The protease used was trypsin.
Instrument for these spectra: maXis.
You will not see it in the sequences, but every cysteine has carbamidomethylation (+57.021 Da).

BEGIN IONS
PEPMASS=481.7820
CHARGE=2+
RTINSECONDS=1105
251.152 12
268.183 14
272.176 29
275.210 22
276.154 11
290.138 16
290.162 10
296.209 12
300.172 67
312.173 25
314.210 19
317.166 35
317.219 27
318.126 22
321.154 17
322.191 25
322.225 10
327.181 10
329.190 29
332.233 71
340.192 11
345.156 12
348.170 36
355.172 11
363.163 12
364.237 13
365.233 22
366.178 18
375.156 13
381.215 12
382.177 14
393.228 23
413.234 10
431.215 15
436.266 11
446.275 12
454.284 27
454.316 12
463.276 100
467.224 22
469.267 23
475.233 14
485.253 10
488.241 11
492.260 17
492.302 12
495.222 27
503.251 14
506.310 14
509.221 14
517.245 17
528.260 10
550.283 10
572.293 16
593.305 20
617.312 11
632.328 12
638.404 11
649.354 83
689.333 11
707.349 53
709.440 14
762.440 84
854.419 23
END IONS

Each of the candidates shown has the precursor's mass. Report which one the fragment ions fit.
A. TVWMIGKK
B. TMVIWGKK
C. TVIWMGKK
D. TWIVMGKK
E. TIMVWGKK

C, that is, TVIWMGKK. Matched b and y fragment ions: 3 for A, 2 for B, 6 for C, 3 for D and 2 for E.

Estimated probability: 99%
Ion assignments:
  275.210 y_2
  314.210 b_3
  317.166 int MGK
  332.233 y_3
  431.215 int IWM
  463.276 y_4
  503.251 int WMGK
  632.328 y_5-NH3
  649.354 y_5
  762.440 y_6